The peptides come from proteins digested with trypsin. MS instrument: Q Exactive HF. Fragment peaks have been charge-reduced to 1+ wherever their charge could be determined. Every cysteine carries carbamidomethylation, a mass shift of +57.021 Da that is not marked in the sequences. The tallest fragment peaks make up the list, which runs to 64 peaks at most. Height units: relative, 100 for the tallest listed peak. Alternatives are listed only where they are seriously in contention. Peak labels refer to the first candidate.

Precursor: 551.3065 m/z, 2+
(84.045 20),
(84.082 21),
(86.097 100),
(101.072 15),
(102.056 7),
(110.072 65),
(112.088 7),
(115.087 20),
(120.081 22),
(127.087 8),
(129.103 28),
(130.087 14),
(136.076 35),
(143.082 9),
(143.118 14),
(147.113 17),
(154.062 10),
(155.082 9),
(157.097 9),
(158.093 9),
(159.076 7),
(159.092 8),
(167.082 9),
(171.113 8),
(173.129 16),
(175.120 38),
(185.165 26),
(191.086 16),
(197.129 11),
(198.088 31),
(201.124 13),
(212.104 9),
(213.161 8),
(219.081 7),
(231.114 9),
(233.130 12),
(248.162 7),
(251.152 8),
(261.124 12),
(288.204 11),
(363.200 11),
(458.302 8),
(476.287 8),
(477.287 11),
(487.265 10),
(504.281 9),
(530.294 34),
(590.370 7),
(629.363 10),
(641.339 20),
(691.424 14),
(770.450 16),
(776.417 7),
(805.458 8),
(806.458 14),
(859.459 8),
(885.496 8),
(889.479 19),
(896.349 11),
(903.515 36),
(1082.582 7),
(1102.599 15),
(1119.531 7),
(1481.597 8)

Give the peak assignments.
y1 +R	175.120
y2 +L	288.204
y4 +SE	504.281
y5 +H	641.339
y1-17	158.093
b2-18	231.114
Imm-E-18	84.045
Imm-L/I	86.097
Imm-E	102.056
Imm-H	110.072
Imm-R-17	112.088
Imm-F	120.081

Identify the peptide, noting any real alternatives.
FTLVHSELR
Confidence: 98%
Next best: none

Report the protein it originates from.
P-type Ca2+ transporter (yloB, A0ABY3Z045), residues 213 to 221.

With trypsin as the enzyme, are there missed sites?
No missed cleavages.

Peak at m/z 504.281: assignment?
m/z 504.281 = y4; the last 4 residues (SELR), charge 1+.

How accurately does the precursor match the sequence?
Theoretical m/z = 551.3062, thus error = +0.5 ppm.